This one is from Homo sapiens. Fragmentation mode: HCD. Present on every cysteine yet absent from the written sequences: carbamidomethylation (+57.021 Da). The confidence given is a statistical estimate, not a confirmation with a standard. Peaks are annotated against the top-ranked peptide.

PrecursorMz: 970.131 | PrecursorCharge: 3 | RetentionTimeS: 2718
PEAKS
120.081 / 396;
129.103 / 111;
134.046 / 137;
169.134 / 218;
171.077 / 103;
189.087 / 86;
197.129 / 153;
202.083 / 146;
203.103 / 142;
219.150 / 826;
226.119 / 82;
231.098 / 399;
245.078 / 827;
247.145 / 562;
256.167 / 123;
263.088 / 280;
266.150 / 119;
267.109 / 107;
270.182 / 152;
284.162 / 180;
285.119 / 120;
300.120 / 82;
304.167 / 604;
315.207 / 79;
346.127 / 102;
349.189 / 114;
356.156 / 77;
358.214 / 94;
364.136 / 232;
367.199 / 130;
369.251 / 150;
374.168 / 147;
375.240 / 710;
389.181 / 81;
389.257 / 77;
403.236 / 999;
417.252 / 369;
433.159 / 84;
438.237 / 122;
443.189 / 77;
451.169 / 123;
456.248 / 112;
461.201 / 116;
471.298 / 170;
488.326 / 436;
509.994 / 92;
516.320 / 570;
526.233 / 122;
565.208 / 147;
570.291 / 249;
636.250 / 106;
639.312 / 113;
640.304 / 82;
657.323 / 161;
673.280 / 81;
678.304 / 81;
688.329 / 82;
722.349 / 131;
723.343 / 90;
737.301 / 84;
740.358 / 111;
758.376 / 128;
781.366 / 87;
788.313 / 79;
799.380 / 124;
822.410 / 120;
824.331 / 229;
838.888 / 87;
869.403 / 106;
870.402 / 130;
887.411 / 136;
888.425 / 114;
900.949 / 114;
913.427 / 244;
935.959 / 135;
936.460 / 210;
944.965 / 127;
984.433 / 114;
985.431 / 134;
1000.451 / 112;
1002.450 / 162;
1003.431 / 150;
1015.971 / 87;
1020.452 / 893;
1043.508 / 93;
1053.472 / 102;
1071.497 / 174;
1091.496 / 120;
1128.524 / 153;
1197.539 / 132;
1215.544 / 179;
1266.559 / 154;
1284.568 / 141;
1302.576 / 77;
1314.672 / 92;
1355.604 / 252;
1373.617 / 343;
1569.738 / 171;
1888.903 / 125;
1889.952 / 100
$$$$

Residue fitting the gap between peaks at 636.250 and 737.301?
Gap 101.051: threonine (T), residue mass 101.048.

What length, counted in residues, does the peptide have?
29 amino acid residues.

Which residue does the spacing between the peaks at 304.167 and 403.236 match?
The difference is 99.069, which corresponds to valine (V), residue mass 99.068.

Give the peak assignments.
y1 +D 134.046; y2 +E 263.088; y3 +T 364.136; y4 +S 451.169; y5 +N 565.208; y6 +A 636.250; y7 +T 737.301; y8 +S 824.331; y10 +PV 1020.452; y11 +A 1091.496; b2 +FV 247.145; b3 +G 304.167; b4 +V 403.236; b5 +I 516.320; b16^2 822.410; b19^2 +SSA 944.965; y2-18 245.078; y3-18 346.127; y4-18 433.159; y10-18 1002.450; y10-17 1003.431; b19-18^2 935.959; b19-17^2 936.460; a2 219.150; a4 375.240; a5 488.326; internal PV-28 169.134; internal ST-18 171.077; internal ST 189.087; internal PV 197.129; internal NS 202.083; internal TE-28 203.103; internal PQ 226.119; internal TE 231.098; internal VGV 256.167; internal PVS-18 266.150; internal GVI 270.182; internal PVS 284.162; internal VGVI 369.251; internal STAN 374.168; internal PQY 389.181; internal PVSTA 456.248; internal PVSTAN 570.291; immonium F 120.081

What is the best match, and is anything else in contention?
FVGVIPQYHSSVNSAGSSAPVSTANSTED (prob. 99%)

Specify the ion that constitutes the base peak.
m/z 403.236 is labelled b4, which refers to the first 4 residues (FVGV), charge 1+.

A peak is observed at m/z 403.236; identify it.
The ion b4 accounts for m/z 403.236: the first 4 residues (FVGV), charge 1+.

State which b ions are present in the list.
b2, b3, b4, b5, b16 and b19.